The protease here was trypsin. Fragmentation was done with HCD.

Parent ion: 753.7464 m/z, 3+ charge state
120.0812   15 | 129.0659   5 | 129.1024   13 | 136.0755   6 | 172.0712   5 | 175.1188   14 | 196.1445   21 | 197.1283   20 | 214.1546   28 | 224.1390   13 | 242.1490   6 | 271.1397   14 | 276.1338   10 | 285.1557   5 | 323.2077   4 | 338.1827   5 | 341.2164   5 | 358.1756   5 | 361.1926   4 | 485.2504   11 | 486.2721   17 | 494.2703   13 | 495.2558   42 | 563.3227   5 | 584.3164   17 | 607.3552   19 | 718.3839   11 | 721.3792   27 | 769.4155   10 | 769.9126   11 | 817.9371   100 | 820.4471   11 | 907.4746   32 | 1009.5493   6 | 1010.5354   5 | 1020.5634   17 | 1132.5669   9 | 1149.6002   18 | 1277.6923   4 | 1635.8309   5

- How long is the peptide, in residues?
  19 residues.

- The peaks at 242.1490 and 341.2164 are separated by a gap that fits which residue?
  Gap 99.0674: valine (V), residue mass 99.0684.

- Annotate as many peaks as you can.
  175.1188,y1
338.1827,y2
485.2504,y3
584.3164,y4
721.3792,y5
361.1926,y5++
820.4471,y6
907.4746,y7
1020.5634,y8
1149.6002,y9
1277.6923,y10
769.4155,y12++
817.9371,y13++
1009.5493,y17++
242.1490,b2
341.2164,b3
1132.5669,y9-NH3
224.1390,b2-H2O
323.2077,b3-H2O
494.2703,b5-H2O
495.2558,b5-NH3
607.3552,b6-H2O
214.1546,a2
172.0712,int. NG
271.1397,int. VNG
285.1557,int. NGL
358.1756,int. PPY
486.2721,int. PPYK
120.0812,imm F
136.0755,imm Y
769.9126,y12++ 13C

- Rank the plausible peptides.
  QLVNGLPPYKEISVHVFYR [99%]

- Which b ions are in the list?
  b2 and b3.